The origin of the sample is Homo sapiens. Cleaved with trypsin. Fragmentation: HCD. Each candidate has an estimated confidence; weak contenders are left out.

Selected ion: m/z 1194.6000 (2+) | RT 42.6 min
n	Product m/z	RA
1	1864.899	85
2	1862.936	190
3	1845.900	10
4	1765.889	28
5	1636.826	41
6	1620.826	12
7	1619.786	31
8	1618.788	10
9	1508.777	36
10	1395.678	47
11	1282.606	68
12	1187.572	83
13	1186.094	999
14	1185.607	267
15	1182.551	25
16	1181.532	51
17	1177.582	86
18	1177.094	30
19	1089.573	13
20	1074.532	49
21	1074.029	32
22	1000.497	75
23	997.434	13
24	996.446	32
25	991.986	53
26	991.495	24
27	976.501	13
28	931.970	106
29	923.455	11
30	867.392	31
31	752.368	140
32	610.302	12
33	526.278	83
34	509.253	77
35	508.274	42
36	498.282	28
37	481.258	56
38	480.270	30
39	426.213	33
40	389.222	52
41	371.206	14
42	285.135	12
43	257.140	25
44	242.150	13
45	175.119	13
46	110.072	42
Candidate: QLFHPEQLITGKEDAASNYAR [99%]
Modifications: none
Theoretical neutral mass: 2387.1870 Da
Precursor error: -0.6 ppm
Explained intensity: 86%
Backbone bonds with an ion: 14 of 20
Protein match: Tubulin alpha-3E chain (TUBA3E, Q6PEY2)
Precursor neutral mass: 2387.185 Da
Peak assignments: 110.072: imm H, 175.119: y1, 242.150: b2, 257.140: internal FH-CO, 285.135: internal FH, 371.206: b3-H2O, 389.222: b3, 498.282: a4, 508.274: b4-H2O, 509.253: b4-NH3, 526.278: b4, 610.302: y5, 752.368: b6, 867.392: y8, 923.455: y17-NH3^2+, 931.970: y17^2+, 976.501: b8-NH3, 991.495: y18-H2O^2+, 991.986: y18-NH3^2+, 996.446: y9, 1000.497: y18^2+, 1074.029: y19^2+, 1074.532: y19^2+ M+1, 1089.573: b9-NH3, 1181.532: y11, 1185.607: precursor-H2O^2+, 1186.094: precursor-NH3^2+, 1282.606: y12, 1395.678: y13, 1508.777: y14, 1618.788: y15-H2O, 1619.786: b14-NH3, 1636.826: b14, 1765.889: y16, 1845.900: y17-NH3, 1862.936: y17